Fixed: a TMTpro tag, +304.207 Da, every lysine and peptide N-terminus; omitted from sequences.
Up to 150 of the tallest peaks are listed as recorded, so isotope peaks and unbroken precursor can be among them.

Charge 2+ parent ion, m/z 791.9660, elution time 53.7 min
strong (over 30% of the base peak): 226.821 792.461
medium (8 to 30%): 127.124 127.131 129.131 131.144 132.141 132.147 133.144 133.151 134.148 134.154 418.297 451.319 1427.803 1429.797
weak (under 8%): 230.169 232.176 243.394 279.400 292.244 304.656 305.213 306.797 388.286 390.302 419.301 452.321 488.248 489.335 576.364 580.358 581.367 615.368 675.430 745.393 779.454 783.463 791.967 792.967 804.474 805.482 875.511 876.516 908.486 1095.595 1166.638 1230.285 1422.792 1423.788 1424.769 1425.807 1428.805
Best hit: IASVEAQEK, very high, 99%
PTMs: only the fixed ones; Elemental formula: C57[13C]14H121N13[15N]4O22; Theoretical neutral mass: 1581.9223 Da; Error: -3.1 ppm; Matched intensity: 49%; Cleavages seen: 8 of 8; Protein's organism: Bdellovibrio bacteriovorus; Observed mass: 1581.917 Da
Identified fragments: [(127.12, "reporter ion"), (127.13, "reporter ion"), (129.13, "reporter ion"), (131.14, "reporter ion"), (132.14, "reporter ion"), (132.15, "reporter ion"), (133.14, "reporter ion"), (133.15, "reporter ion"), (134.15, "reporter ion"), (134.15, "reporter ion"), (305.21, "whole tag"), (390.30, "a1"), (418.30, "b1"), (419.30, "b1+i"), (451.32, "y1"), (452.32, "y1+i"), (489.34, "b2"), (576.36, "b3"), (580.36, "y2"), (581.37, "y2+i"), (675.43, "b4"), (779.45, "y4"), (791.97, "precursor(2+)"), (804.47, "b5"), (805.48, "b5+i"), (875.51, "b6"), (876.52, "b6+i"), (908.49, "y5")]

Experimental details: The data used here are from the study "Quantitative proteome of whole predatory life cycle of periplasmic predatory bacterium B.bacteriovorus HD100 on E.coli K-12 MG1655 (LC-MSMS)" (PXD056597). Material from Bdellovibrio bacteriovorus HD100 was analysed. Conditions of this sample: strain: HD100 and K-12 MG1655; material: cell pellet; genotype: wild type; medium: Ca/HEPES buffer. Digestion: trypsin. Measurements were performed with Orbitrap Fusion Lumos as the instrument.